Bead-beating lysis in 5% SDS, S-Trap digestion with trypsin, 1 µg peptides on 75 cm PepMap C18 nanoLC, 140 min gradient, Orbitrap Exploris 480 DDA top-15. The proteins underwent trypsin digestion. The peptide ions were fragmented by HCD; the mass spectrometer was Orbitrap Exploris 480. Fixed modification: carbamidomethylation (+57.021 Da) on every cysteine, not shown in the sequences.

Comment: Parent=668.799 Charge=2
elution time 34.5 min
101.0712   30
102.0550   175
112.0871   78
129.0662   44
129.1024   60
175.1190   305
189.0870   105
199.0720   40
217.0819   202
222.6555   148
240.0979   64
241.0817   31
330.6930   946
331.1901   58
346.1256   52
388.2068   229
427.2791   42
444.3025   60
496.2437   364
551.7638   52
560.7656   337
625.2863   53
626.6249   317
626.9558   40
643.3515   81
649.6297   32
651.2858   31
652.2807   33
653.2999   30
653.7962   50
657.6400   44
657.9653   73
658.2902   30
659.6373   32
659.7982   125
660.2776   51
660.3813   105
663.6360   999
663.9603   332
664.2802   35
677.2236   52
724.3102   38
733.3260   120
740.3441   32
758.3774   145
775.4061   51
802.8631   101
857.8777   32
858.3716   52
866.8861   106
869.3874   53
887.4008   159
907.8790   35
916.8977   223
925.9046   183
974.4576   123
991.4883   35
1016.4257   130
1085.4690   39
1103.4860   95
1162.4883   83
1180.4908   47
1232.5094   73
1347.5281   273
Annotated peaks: 175.1190 y1 +R, 444.3025 y3 +LR, 660.3813 y5 +SE, 330.6930 y5++, 775.4061 y6 +D, 388.2068 y6++, 991.4883 y8 +SE, 496.2437 y8++, 560.7656 y9++ +E, 625.2863 y10++ +E, 217.0819 b2 +SE, 346.1256 b3 +E, 677.2236 b6 +SED, 1162.4883 b10, 427.2791 y3-NH3, 643.3515 y5-NH3, 758.3774 y6-NH3, 974.4576 y8-NH3, 551.7638 y9-H2O++, 199.0720 b2-H2O, 189.0870 a2, 659.7982 parent-H2O++, 102.0550 imm(E), 112.0871 imm(R-NH3)
Likeliest peptide: SEESEDSELRR, high, 99%
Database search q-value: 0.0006 | Neutral mass: 1335.583 Da